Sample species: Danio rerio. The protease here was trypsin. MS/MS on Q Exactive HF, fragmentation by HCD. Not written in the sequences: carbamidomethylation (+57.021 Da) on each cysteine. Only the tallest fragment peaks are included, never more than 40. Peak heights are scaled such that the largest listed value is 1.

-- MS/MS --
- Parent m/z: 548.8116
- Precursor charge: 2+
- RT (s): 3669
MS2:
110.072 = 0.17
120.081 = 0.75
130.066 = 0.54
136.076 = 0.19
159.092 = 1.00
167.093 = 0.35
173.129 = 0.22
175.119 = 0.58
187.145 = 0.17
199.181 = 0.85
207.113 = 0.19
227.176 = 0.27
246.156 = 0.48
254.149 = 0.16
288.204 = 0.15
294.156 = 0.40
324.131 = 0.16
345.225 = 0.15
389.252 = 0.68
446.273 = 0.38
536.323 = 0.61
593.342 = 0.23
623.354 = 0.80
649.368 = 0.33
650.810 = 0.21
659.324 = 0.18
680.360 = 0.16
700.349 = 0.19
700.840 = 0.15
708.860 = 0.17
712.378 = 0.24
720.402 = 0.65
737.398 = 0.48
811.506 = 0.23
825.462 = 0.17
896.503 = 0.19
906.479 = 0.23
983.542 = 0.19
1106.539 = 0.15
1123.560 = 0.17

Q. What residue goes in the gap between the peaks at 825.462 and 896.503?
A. The step is 71.041; alanine (A) has residue mass 71.037 and matches it.

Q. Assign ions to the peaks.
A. 175.119 y1, 712.378 y5, 825.462 y6, 896.503 y7, 983.542 y8, 254.149 b3-18, 173.129 a2, 120.081 F immonium, 136.076 Y immonium

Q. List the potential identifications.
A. LSALYQFVR [99%]

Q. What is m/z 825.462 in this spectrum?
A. Ion: y6. m/z: 825.462. Corresponds to the last 6 residues (LYQFVR), charge 1+.

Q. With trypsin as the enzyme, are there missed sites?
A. Missed cleavages: none.